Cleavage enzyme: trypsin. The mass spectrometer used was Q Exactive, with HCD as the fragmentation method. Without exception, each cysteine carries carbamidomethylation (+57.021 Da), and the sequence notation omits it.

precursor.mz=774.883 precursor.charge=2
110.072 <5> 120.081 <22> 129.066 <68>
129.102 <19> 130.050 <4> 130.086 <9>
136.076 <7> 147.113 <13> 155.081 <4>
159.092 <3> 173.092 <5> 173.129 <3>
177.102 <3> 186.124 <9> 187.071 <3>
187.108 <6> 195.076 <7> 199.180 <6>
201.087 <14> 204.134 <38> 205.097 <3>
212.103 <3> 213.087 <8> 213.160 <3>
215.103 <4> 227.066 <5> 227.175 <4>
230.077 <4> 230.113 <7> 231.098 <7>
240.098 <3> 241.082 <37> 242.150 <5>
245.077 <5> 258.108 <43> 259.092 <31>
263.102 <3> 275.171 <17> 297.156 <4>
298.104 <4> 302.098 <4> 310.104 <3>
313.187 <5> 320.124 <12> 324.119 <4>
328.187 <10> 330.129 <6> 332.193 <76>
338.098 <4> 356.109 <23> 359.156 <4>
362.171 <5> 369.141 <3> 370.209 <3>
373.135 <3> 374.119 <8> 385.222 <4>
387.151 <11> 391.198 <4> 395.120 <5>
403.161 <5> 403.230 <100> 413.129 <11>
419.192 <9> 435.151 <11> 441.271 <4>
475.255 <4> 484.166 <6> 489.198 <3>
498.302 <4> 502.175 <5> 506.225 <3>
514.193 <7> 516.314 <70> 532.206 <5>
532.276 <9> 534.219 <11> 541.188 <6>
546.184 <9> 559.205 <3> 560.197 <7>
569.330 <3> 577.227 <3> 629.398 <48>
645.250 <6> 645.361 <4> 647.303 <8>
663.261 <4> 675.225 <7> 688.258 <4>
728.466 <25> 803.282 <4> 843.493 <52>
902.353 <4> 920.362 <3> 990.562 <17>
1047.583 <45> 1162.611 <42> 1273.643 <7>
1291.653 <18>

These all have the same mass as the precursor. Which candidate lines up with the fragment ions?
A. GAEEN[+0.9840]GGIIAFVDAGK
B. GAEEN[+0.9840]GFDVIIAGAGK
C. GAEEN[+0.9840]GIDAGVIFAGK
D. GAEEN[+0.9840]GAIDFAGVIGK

B (GAEEN[+0.9840]GFDVIIAGAGK). Match counts for b and y ions: 12 for A, 19 for B, 12 for C and 11 for D.

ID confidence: very strong
What each peak is: Imm-F (120.081), b2 (129.066), y1-H2O (129.102), y1-NH3 (130.086), y1 (147.113), internal AE-CO (173.092), internal GF-CO (177.102), y2-H2O (186.124), y2-NH3 (187.108), internal II-CO (199.180), internal AE (201.087), y2 (204.134), internal GF (205.097), internal VI (213.160), internal DV (215.103), internal EN[+0.9840]-H2O (227.066), internal II (227.175), a3 (230.113), internal EE-CO (231.098), b3-H2O (240.098), internal EE-H2O (241.082), internal IAG (242.150), internal EN[+0.9840] (245.077), b3 (258.108), internal EE (259.092), internal FD (263.102), y3 (275.171), internal EN[+0.9840]G (302.098), internal IAGA (313.187), internal N[+0.9840]GF (320.124), internal DVI (328.187), internal AEE (330.129), y4 (332.193), internal EEN[+0.9840]-H2O (356.109), a4 (359.156), internal FDV (362.171), b4-H2O (369.141), internal EEN[+0.9840] (374.119), b4 (387.151), y5 (403.230), internal GFDV (419.192), internal N[+0.9840]GFD (435.151), internal DVII (441.271), internal FDVI (475.255), b5-H2O (484.166), b5 (502.175), y6 (516.314), b6-H2O (541.188), b6 (559.205), y7 (629.398), b7-H2O (688.258), y8 (728.466), b8-H2O (803.282), y9 (843.493), b9-H2O (902.353), b9 (920.362), y10 (990.562), y11 (1047.583), y12 (1162.611), y13-H2O (1273.643), y13 (1291.653)